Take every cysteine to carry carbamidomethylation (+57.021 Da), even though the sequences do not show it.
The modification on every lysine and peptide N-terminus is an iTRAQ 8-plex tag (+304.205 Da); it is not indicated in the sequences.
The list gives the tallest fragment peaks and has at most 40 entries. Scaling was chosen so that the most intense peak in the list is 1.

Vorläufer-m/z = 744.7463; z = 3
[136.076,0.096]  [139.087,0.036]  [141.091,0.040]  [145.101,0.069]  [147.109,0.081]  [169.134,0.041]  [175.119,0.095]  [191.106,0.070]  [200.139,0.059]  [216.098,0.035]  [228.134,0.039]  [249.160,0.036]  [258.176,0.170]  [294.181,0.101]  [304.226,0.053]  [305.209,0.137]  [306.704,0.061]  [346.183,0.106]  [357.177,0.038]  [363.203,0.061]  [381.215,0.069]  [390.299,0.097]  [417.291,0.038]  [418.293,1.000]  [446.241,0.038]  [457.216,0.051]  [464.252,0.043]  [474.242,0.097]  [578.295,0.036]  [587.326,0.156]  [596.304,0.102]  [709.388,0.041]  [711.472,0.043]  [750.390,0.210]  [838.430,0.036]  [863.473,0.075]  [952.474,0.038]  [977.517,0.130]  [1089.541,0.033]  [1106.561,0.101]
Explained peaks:
136.076,Imm-Y
175.119,y1
200.139,int NL-CO
216.098,int TN
228.134,int NL
294.181,int PPV
346.183,y3
357.177,int NLE
381.215,int PPVS
390.299,a1
418.293,b1
457.216,y4-NH3
474.242,y4
587.326,y5
596.304,int PPVSTN
711.472,b4
750.390,y6
863.473,y7
977.517,y8
1089.541,y9-NH3
1106.561,y9
Proposed sequence: IPPVSTNLENLYLQGNR, very high, 99%
Elemental formula: C92[13C]7H162N27[15N]O30
Monoisotopic mass: 2231.2217 Da
Precursor mass error: -2.1 ppm
Bond coverage: 10 of 16
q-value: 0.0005
Measured neutral mass: 2231.217 Da

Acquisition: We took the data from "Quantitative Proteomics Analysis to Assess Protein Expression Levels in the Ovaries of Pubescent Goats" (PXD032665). Species sampled: Capra hircus. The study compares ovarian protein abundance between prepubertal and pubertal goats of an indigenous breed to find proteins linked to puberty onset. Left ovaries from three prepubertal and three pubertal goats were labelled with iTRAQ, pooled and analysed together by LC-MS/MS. Digestion: trypsin. Mass spectrometer: Q Exactive HF.